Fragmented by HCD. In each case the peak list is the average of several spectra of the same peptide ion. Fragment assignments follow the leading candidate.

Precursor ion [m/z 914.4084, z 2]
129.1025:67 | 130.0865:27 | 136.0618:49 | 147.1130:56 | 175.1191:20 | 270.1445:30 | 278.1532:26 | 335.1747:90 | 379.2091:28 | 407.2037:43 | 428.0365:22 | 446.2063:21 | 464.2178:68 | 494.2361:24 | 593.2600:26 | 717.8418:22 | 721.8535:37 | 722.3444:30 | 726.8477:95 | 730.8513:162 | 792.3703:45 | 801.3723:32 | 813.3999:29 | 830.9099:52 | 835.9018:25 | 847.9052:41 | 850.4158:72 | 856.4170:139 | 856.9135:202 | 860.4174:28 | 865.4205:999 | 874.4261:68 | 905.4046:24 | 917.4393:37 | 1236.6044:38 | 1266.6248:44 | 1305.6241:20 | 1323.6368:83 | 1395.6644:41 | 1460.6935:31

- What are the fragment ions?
  129.1025 [y1-H2O], 130.0865 [y1-NH3], 147.1130 [y1], 270.1445 [b3-H3PO4], 278.1532 [y2], 335.1747 [y3], 407.2037 [b4-H3PO4], 446.2063 [y4-H2O], 464.2178 [y4], 494.2361 [b5-H3PO4], 593.2600 [y5], 722.3444 [y13-NH3(2+)], 726.8477 [b14-H3PO4(2+)], 730.8513 [y13(2+)], 792.3703 [b15-H3PO4(2+)], 813.3999 [b7-H3PO4], 830.9099 [y15(2+)], 860.4174 [y8], 865.4205 [p-H3PO4(2+)], 905.4046 [p-H2O(2+)], 917.4393 [y9], 1236.6044 [y11], 1266.6248 [b12-H3PO4], 1305.6241 [y12-H2O], 1323.6368 [y12], 1395.6644 [b13-H3PO4], 1460.6935 [y13]

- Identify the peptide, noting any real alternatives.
  S[+79.9663]SIHSYRGPGLEEGMK [good, 85%] or SS[+79.9663]IHSYRGPGLEEGMK [speculative, 15%]

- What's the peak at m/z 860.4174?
  The ion at m/z 860.4174 is y8, corresponding to the last 8 residues (PGLEEGMK), charge 1+.

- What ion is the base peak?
  m/z 865.4205, ion p-H3PO4(2+), the whole peptide after loss of phosphoric acid.